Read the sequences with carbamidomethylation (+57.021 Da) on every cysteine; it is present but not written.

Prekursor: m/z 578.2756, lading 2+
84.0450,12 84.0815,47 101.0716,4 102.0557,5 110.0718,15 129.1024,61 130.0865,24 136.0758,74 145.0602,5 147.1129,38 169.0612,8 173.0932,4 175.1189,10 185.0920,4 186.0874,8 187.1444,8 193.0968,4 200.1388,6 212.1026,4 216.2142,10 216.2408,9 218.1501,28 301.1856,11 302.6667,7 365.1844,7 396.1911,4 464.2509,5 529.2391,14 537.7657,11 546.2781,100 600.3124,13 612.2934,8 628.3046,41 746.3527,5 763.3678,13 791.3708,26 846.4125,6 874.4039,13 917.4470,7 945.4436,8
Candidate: REENVYM(ox)AK (confidence 99%)
Modifications: oxidation on M7 | Chemical formula: C48H78N14O17S | Precursor error: -2.0 ppm | Share of listed intensity explained: 78% | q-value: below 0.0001 | Protein: 14-3-3 protein (EmuJ_001192500, A0A068Y0R4) | Protein's organism: Echinococcus multilocularis | Precursor neutral mass: 1154.537 Da
Fragment ions:
84.0450,12(immonium E-H2O) 84.0815,47(immonium K-NH3) 101.0716,4(unassigned) 102.0557,5(immonium E) 110.0718,15(unassigned) 129.1024,61(y1-H2O) 130.0865,24(y1-NH3) 136.0758,74(immonium Y) 145.0602,5(unassigned) 147.1129,38(y1) 169.0612,8(unassigned) 173.0932,4(unassigned) 175.1189,10(unassigned) 185.0920,4(unassigned) 186.0874,8(unassigned) 187.1444,8(unassigned) 193.0968,4(unassigned) 200.1388,6(y2-H2O) 212.1026,4(unassigned) 216.2142,10(unassigned) 216.2408,9(unassigned) 218.1501,28(y2) 301.1856,11(y3-CH4SO) 302.6667,7(unassigned) 365.1844,7(y3) 396.1911,4(b6++) 464.2509,5(y4-CH4SO) 529.2391,14(b4) 537.7657,11(unassigned) 546.2781,100(prec-CH4SO++) 600.3124,13(a5) 612.2934,8(unassigned) 628.3046,41(b5) 746.3527,5(unassigned) 763.3678,13(unassigned) 791.3708,26(b6) 846.4125,6(unassigned) 874.4039,13(b7-CH4SO) 917.4470,7(unassigned) 945.4436,8(b8-CH4SO)

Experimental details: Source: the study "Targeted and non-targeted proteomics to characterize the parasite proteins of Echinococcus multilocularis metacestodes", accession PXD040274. Material from Echinococcus multilocularis was analysed. Recorded for this sample: material: metacestode vesicle tissue; method: nanoLC C18, Q Exactive, data-dependent label-free. Proteins were proteolysed with trypsin. Fragmentation type: HCD.